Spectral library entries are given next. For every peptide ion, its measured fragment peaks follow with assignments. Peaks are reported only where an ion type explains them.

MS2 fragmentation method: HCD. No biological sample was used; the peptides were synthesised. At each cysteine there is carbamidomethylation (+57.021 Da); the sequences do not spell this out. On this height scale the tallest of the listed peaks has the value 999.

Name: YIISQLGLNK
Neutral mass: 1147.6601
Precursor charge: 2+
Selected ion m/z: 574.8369
# mz|intensity|ion
872.520|999|y8
249.160|631|a2
277.154|598|b2
759.437|418|y7
436.763|120|y8 2+
390.238|119|b3
173.129|99|IS-CO internal
544.346|95|y5
431.260|86|y4
136.076|84|Imm-Y
201.123|68|IS internal
672.406|60|y6
147.113|56|y1
261.156|48|y2
200.140|45|LN-CO internal
228.135|41|LN internal
129.103|38|y1-H2O
985.598|37|y9
605.328|36|b5
477.272|28|b4
718.409|26|b6
888.527|21|b8
855.501|20|y8-NH3
775.429|17|b7
1002.568|16|b9
Assignment confidence: very strong

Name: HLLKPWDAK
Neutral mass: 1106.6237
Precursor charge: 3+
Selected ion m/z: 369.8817
# mz|intensity|ion
129.102|999|y1-H2O
445.748|983|b7 2+
218.150|937|y2
251.150|767|b2
616.309|611|y5
110.071|608|Imm-H
308.658|433|y5 2+
223.155|391|a2
399.166|341|PWD internal
346.224|337|b3-H2O
147.113|268|y1
364.234|236|b3
519.256|229|y4
130.086|174|y1-NH3
481.266|163|b8 2+
485.789|137|y8 2+
436.742|135|b7-H2O 2+
295.194|132|b5 2+
284.139|127|PW internal
333.177|126|y3
388.234|113|b6 2+
200.139|100|y2-H2O
744.404|87|y6
492.329|83|b4
242.186|82|LK internal
470.203|77|PWDA internal
199.180|70|LL-CO internal
256.145|68|PW-CO internal
429.247|66|y7 2+
372.705|65|y6 2+
364.209|65|prec-NH3 3+
363.878|61|prec-H2O 3+
201.123|60|y2-NH3
598.298|49|y5-H2O
159.092|40|Imm-W
527.261|38|KPWD internal
227.175|32|LL internal
246.668|26|b4 2+
857.484|22|y7
472.260|22|b8-H2O 2+
Assignment confidence: very strong

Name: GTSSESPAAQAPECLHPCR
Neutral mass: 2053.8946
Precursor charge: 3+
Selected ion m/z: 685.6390
# mz|intensity|ion
753.851|999|y13 2+
797.368|706|y14 2+
679.636|434|prec-H2O 3+
948.923|255|y17 2+
632.949|231|y17 3+
861.889|218|y15 2+
905.406|193|y16 2+
444.173|102|b5-H2O
531.205|102|b6-H2O
549.216|101|b6
228.098|88|b3-H2O
462.183|83|b5
159.077|80|b2
570.258|75|y9 2+
669.807|74|y11 2+
534.739|68|y8 2+
315.130|63|b4-H2O
705.323|48|y12 2+
432.202|48|y3
131.082|39|a2
1068.475|35|y8
333.141|30|b4
391.145|27|SSES internal
304.113|24|SSE internal
625.781|23|y10-NH3 2+
853.378|23|y15-NH3 2+
939.916|21|y17-H2O 2+
569.259|20|y4
852.891|19|y15-H2O 2+
286.103|18|SSE-H2O internal
788.344|18|b9
916.409|17|b10
434.189|16|a5
717.303|15|b8
175.118|14|y1
246.108|13|b3
987.437|13|b11
Assignment confidence: very strong

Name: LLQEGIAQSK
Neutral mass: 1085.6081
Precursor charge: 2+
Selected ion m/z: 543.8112
# mz|intensity|ion
430.727|999|y8 2+
860.448|559|y8
227.175|475|b2
199.180|412|a2
732.389|366|y7
421.722|336|y8-H2O 2+
603.347|325|y6
433.241|264|y4
355.234|228|b3
487.270|202|y9 2+
484.277|145|b4
234.145|109|y2
534.808|103|prec-H2O 2+
843.422|102|y8-NH3
362.204|83|y3
654.383|75|b6
546.324|62|y5
258.108|55|QE internal
973.530|44|y9
541.299|44|b5
853.477|37|b8
725.421|35|b7
147.113|24|y1
242.150|23|LQ internal
842.437|21|y8-H2O
456.281|20|a4
478.759|17|y9-NH3 2+
626.388|14|a6
714.384|14|y7-H2O
371.194|12|LQE internal
940.508|11|b9
524.272|11|b5-NH3
Assignment confidence: very strong

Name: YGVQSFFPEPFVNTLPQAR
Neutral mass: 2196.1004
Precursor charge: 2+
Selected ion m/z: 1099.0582
# mz|intensity|ion
1368.729|999|y12
471.267|594|y4
829.388|484|b7
1515.797|304|y13
1142.632|275|y10
1090.552|233|prec-NH3 2+
682.320|206|b6
1055.484|166|b9
811.378|148|b7-H2O
448.220|134|b4
799.442|126|y7
1726.857|124|b15
1090.060|120|prec-H2O 2+
939.982|98|y16 2+ isotope
664.310|96|b6-H2O
801.391|91|a7
939.485|78|y16 2+
535.252|64|b5
1662.864|57|y14
175.119|56|y1
584.352|54|y5
1398.673|53|b12
685.400|47|y6
758.405|46|y13 2+
654.326|41|a6
320.160|33|b3
1271.672|31|y11
517.240|29|b5-H2O
1709.833|28|b15-NH3
989.015|25|y17 2+
246.156|24|y2
684.863|23|y12 2+
1037.468|18|b9-H2O
926.433|17|b8
285.155|16|GVQ internal
510.234|16|QSFF internal
1613.775|16|b14
1512.718|12|b13
Assignment confidence: very strong